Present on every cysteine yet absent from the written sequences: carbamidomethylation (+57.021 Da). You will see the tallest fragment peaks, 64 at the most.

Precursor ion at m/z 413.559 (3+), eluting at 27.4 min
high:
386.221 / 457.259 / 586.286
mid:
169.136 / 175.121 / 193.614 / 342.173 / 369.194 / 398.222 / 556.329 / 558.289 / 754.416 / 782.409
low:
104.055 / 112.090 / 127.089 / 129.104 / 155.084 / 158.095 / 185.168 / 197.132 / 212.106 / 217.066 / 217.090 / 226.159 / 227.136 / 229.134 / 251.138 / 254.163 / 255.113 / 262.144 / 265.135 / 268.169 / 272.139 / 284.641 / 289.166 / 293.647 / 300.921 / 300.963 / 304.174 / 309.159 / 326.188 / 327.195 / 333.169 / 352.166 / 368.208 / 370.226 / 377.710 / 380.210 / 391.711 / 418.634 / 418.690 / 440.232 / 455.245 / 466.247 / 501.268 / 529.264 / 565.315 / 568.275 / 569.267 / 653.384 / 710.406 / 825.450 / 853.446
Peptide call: RPGSMGPVAPNR (99%)
Chemical formula: C51H87N19O15S | Bonds covered: 9 of 11 | Neutral mass: 1237.655 Da | Order taken from the database: R1-P2, G3-S4
Interpreted peaks: 586.286 b(6), 457.259 y(4), 386.221 y(3), 556.329 y(5), 193.614 y(3)^2, 169.136 internal PV-28, 342.173 b(7)^2, 175.121 y(1), 782.409 b(8), 558.289 a(6), 398.222 b(4), 754.416 a(8), 369.194 y(3)-17, 501.268 a(5), 653.384 y(6), 293.647 b(6)^2, 327.195 y(6)^2, 104.055 imm. M, 529.264 b(5), 155.084 internal PG, 289.166 y(2), 710.406 y(7), 229.134 y(4)^2, 197.132 internal PV, 127.089 internal PG-28, 380.210 b(4)-18, 272.139 y(2)-17, 440.232 y(4)-17, 368.208 y(3)-18, 254.163 b(2), 568.275 b(6)-18, 212.106 internal PN, 391.711 b(8)^2, 825.450 a(9), 112.090 imm. R-17, 370.226 a(4), 158.095 y(1)-17, 853.446 b(9), 333.169 b(7)-18^2, 265.135 b(5)^2, 268.169 internal PVA, 284.641 b(6)-18^2

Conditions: Sample details: material: bacterial cells; medium: meat simulation medium; time: exponential growth phase. Proteins were proteolysed with trypsin. The instrument in this experiment was Q Exactive HF-X; ions were fragmented by HCD.